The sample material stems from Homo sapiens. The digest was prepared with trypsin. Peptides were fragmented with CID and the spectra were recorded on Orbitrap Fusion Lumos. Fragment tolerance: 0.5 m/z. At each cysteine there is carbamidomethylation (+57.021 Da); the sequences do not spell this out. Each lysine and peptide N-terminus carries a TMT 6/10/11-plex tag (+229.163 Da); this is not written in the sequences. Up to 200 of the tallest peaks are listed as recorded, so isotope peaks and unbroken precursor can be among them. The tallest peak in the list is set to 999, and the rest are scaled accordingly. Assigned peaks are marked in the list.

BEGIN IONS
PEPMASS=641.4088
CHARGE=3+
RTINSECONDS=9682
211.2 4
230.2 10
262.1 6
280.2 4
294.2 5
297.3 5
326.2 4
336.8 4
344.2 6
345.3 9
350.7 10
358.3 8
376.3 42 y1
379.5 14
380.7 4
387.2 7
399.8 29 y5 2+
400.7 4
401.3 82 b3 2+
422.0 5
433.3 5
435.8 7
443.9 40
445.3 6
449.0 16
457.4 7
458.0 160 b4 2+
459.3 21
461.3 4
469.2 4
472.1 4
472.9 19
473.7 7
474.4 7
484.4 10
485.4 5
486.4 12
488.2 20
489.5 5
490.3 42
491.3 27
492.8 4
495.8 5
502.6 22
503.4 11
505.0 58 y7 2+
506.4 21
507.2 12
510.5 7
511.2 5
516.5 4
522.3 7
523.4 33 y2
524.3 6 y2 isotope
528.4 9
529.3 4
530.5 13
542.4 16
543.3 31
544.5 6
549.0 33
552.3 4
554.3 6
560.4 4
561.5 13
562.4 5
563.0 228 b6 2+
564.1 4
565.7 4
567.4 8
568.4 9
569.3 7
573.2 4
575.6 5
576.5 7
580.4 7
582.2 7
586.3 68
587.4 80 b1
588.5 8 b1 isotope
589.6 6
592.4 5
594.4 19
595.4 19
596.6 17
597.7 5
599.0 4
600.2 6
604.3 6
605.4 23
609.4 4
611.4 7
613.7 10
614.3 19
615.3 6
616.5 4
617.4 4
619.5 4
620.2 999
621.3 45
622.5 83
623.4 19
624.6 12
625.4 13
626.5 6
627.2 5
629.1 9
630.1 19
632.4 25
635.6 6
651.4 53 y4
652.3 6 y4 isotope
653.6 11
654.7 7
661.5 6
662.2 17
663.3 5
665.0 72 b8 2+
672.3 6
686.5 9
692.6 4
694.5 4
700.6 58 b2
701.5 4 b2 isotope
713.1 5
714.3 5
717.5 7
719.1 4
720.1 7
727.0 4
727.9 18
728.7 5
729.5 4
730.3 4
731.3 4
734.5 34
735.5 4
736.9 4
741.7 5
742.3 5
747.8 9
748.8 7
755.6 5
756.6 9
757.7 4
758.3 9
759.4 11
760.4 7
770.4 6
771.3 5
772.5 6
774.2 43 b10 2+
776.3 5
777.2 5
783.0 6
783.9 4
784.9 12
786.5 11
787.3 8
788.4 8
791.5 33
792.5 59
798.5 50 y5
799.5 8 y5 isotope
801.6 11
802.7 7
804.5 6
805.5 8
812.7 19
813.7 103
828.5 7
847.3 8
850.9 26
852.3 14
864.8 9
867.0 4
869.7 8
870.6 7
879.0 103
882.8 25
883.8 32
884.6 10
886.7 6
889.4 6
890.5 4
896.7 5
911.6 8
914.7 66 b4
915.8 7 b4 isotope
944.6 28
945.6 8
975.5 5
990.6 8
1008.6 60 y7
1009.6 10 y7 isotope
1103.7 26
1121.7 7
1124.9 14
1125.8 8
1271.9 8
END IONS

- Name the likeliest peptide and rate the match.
  KLTLPLFGAM(ox)K
Est. probability: 99%

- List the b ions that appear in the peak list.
  b1, b2, b3, b4, b6, b8 and b10.

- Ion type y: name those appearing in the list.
  y1, y2, y4, y5 and y7.

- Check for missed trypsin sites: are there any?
  1 missed, following K1.

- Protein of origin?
  Kanadaptin (SLC4A1AP, Q9BWU0), residues 548 to 558.